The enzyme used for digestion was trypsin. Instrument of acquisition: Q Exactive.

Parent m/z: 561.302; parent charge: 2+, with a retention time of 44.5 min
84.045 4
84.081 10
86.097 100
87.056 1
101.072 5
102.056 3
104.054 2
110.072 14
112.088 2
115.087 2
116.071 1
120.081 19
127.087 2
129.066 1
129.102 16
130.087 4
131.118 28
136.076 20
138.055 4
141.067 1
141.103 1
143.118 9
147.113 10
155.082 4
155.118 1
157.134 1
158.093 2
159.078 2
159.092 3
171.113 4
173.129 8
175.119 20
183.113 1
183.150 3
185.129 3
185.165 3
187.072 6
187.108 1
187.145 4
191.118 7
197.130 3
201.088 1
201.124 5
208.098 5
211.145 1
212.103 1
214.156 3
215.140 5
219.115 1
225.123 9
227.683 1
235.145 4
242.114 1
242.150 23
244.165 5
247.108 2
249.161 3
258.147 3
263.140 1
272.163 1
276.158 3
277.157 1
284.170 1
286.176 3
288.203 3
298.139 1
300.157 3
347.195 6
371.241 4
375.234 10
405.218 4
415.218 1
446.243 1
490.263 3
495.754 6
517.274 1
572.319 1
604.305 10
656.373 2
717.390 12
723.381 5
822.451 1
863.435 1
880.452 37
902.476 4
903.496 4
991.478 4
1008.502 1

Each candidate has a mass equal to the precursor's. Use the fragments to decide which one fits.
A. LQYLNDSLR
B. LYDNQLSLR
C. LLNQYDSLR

Chosen: A (LQYLNDSLR).

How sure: firm
Ions assigned: 175.119 y1, 288.203 y2, 375.234 y3, 490.263 y4, 604.305 y5, 717.390 y6, 880.452 y7, 1008.502 y8, 242.150 b2, 405.218 b3, 158.093 y1-17, 991.478 y8-17, 495.754 y8-18^2, 225.123 b2-17, 214.156 a2, 173.129 int. SL-28, 183.113 int. SL-18, 201.124 int. SL, 249.161 int. YL-28, 277.157 int. YL, 84.045 immonium Q-17, 86.097 immonium L/I, 87.056 immonium N, 101.072 immonium Q, 112.088 immonium R-17, 136.076 immonium Y